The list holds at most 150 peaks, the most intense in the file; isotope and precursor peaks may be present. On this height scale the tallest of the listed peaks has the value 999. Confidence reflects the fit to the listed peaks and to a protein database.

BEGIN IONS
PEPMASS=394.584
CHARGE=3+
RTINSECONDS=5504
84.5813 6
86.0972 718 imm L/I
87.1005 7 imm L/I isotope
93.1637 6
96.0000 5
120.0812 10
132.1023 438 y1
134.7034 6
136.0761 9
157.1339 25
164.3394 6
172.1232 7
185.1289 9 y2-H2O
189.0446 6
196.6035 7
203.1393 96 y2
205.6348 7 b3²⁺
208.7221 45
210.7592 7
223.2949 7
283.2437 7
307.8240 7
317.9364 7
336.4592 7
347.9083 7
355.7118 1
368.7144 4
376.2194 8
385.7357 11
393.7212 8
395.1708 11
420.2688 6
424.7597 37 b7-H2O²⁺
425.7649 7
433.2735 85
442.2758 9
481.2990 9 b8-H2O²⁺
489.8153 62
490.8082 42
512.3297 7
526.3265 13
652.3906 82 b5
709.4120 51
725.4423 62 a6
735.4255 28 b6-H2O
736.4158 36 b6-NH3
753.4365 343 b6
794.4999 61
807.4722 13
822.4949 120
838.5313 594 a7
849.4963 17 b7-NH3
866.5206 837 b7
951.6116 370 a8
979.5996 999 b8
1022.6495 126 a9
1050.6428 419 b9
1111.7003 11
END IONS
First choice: RPRLETILAL [almost certain, 99%]
Molecular formula: C53H96N16O14; Calculated monoisotopic mass: 1180.7292 Da; Cleavages seen: 6 of 9; Neutral mass: 1180.730 Da

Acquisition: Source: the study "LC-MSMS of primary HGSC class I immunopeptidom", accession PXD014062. Species sampled: Homo sapiens. The sample: material: ovarian tumor tissue; clinical group: high-grade serous ovarian carcinoma; extract: MHC class I immunoprecipitated peptides (W6/32). Enzyme: none (no digestion step). The measurements were made on Q Exactive HF.